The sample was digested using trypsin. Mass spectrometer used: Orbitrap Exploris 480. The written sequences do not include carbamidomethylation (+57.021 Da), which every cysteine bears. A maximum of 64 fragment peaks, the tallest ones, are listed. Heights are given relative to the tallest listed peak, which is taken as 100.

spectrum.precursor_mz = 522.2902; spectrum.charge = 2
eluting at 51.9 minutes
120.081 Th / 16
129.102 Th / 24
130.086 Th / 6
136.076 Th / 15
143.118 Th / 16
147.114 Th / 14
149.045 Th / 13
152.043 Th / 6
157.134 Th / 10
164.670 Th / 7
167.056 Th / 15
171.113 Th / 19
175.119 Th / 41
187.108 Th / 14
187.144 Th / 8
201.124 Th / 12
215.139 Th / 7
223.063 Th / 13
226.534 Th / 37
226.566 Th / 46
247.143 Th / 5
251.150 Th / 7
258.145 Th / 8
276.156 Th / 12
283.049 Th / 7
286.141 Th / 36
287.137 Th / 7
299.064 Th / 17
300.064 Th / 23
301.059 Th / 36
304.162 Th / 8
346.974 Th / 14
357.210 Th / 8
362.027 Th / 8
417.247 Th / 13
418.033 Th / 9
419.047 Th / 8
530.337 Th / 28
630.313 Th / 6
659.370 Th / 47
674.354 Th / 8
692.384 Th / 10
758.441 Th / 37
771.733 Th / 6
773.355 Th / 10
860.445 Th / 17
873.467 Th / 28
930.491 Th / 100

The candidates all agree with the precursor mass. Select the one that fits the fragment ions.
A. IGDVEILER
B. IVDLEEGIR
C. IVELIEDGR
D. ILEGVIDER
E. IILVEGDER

A, namely IGDVEILER.

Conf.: very high
Annotated peaks:
143.118 a2
171.113 b2
175.119 y1
258.145 a3
286.141 b3
287.137 y2-NH3
304.162 y2
417.247 y3
659.370 y5
758.441 y6
873.467 y7
930.491 y8